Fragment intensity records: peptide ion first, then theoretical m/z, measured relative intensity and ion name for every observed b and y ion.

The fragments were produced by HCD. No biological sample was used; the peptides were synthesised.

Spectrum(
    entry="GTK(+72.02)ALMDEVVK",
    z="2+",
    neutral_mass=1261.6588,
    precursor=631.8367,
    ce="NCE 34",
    peak_list=[(147.1128, 268, "y1"), (159.0764, 116, "b2"), (246.1812, 221, "y2"), (272.1605, 152, "b5++"), (345.2496, 147, "y3"), (359.1925, 244, "b3"), (430.2296, 143, "b4"), (474.2922, 184, "y4"), (543.3137, 24, "b5"), (552.8021, 84, "y9++"), (589.3192, 185, "y5"), (603.3259, 13, "y10++"), (720.3597, 559, "y6"), (833.4437, 839, "y7"), (904.4808, 999, "y8"), (1104.5969, 200, "y9")]
)

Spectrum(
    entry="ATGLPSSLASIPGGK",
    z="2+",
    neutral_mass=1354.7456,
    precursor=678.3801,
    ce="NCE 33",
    peak_list=[(147.1128, 89, "y1"), (173.0921, 132, "b2"), (204.1343, 31, "y2"), (230.1135, 345, "b3"), (261.1557, 69, "y3"), (343.1976, 101, "b4"), (358.2085, 999, "y4"), (471.2926, 82, "y5"), (507.2849, 264, "y11++"), (558.3246, 108, "y6"), (629.3617, 151, "y7"), (742.4457, 77, "y8"), (829.4778, 129, "y9"), (916.5098, 160, "y10"), (1013.5626, 917, "y11"), (1183.6681, 27, "y13")]
)

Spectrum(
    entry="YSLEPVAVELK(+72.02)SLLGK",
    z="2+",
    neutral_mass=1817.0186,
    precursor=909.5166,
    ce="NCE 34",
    peak_list=[(147.1128, 34, "y1"), (204.1343, 197, "y2"), (251.1026, 384, "b2"), (317.2183, 136, "y3"), (364.1867, 115, "b3"), (430.3024, 100, "y4"), (493.2293, 118, "b4"), (517.3344, 254, "y5"), (663.4056, 114, "y12++"), (689.3505, 8, "b6"), (717.4505, 220, "y6"), (760.3876, 16, "b7"), (830.5346, 228, "y7"), (859.4560, 10, "b8"), (959.5771, 329, "y8"), (988.4986, 8, "b9"), (1058.6456, 300, "y9"), (1101.5826, 8, "b10"), (1129.6827, 484, "y10"), (1228.7511, 119, "y11"), (1325.8038, 999, "y12"), (1454.8464, 76, "y13"), (1567.9305, 18, "y14"), (1654.9625, 10, "y15")]
)

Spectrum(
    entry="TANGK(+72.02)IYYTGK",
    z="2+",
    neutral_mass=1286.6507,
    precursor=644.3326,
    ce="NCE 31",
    peak_list=[(147.1128, 602, "y1"), (173.0921, 999, "b2"), (204.1343, 919, "y2"), (305.1819, 652, "y3"), (316.1579, 75, "y5++"), (329.1819, 100, "b6++"), (344.1565, 159, "b4"), (468.2453, 722, "y4"), (472.7580, 47, "y7++"), (501.2687, 70, "y8++"), (542.7691, 132, "b9++"), (571.2798, 479, "b10++"), (631.3086, 887, "y5"), (657.3566, 106, "b6"), (744.3926, 689, "y6"), (820.4199, 45, "b7"), (944.5088, 190, "y7"), (1001.5302, 297, "y8"), (1084.5310, 117, "b9"), (1115.5731, 401, "y9"), (1141.5524, 49, "b10")]
)

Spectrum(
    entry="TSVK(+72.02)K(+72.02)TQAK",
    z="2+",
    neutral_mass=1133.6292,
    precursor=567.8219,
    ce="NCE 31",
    peak_list=[(147.1128, 421, "y1"), (189.0870, 370, "b2"), (218.1499, 268, "y2"), (288.1554, 27, "b3"), (346.2085, 118, "y3"), (424.2478, 342, "y6++"), (447.2562, 572, "y4"), (473.7820, 376, "y7++"), (488.2715, 108, "b4"), (517.2980, 63, "y8++"), (647.3723, 660, "y5"), (688.3876, 28, "b5"), (789.4352, 40, "b6"), (847.4883, 999, "y6"), (946.5568, 283, "y7"), (1033.5887, 30, "y8")]
)

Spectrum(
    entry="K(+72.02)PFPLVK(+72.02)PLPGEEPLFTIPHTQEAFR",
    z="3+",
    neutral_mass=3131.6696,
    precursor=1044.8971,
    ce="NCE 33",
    peak_list=[(175.1190, 671, "y1"), (298.1761, 289, "b2"), (445.2445, 413, "b3"), (493.2462, 190, "y8++"), (650.3256, 118, "y5"), (751.3734, 158, "y6"), (754.4498, 173, "b6"), (954.5659, 246, "b7"), (985.4850, 999, "y8"), (1164.7028, 195, "b9"), (1199.6167, 199, "y10")]
)

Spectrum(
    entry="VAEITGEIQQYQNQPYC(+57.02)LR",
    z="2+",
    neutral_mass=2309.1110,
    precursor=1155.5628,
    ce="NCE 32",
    peak_list=[(171.1128, 183, "b2"), (175.1190, 132, "y1"), (288.2030, 70, "y2"), (300.1554, 478, "b3"), (413.2395, 74, "b4"), (448.2337, 157, "y3"), (514.2871, 87, "b5"), (571.3086, 58, "b6"), (611.2970, 72, "y4"), (700.3512, 234, "b7"), (708.3497, 999, "y5"), (805.8908, 2, "y12++"), (813.4352, 117, "b8"), (836.4083, 179, "y6"), (898.9229, 10, "y14++"), (941.4938, 17, "b9"), (949.4467, 30, "y15++"), (950.4512, 232, "y7"), (1069.5524, 57, "b10"), (1078.5099, 206, "y8"), (1232.6157, 19, "b11"), (1241.5731, 320, "y9"), (1360.6743, 8, "b12"), (1369.6317, 192, "y10"), (1497.6903, 329, "y11"), (1602.7759, 40, "b14"), (1610.7744, 105, "y12"), (1739.8170, 48, "y13"), (1796.8385, 73, "y14"), (1897.8861, 60, "y15")]
)

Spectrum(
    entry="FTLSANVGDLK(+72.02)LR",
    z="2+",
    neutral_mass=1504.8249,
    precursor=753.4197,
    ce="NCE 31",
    peak_list=[(175.1190, 999, "y1"), (249.1234, 280, "b2"), (288.2030, 167, "y2"), (488.3191, 87, "y3"), (520.2766, 19, "b5"), (601.4032, 205, "y4"), (629.3617, 38, "y11++"), (634.3195, 41, "b6"), (679.8856, 32, "y12++"), (773.4516, 663, "y6"), (872.5200, 102, "y7"), (986.5629, 408, "y8"), (1018.5204, 14, "b10"), (1057.6000, 90, "y9"), (1144.6321, 167, "y10"), (1257.7162, 198, "y11"), (1331.7206, 47, "b12")]
)

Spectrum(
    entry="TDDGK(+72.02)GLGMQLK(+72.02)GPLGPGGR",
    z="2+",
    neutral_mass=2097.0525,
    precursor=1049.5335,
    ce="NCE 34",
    peak_list=[(175.1190, 528, "y1"), (232.1404, 66, "y2"), (332.1089, 59, "b3"), (386.2146, 280, "y4"), (389.1303, 52, "b4"), (443.2361, 372, "y5"), (589.2464, 55, "b5"), (653.3729, 230, "y7"), (710.3944, 999, "y8"), (759.3519, 61, "b7"), (910.5105, 394, "y9"), (1023.5945, 245, "y10"), (1075.4724, 47, "b10"), (1151.6531, 318, "y11"), (1282.6936, 203, "y12"), (1339.7151, 826, "y13"), (1452.7992, 148, "y14"), (1509.8206, 489, "y15")]
)

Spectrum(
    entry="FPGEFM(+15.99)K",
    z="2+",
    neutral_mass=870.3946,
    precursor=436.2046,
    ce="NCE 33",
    peak_list=[(147.1128, 162, "y1"), (245.1284, 87, "b2"), (294.1482, 205, "y2"), (302.1499, 14, "b3"), (362.6703, 999, "y6++"), (431.1925, 201, "b4"), (441.2166, 191, "y3"), (570.2592, 79, "y4"), (578.2609, 7, "b5"), (627.2807, 686, "y5"), (724.3334, 326, "y6")]
)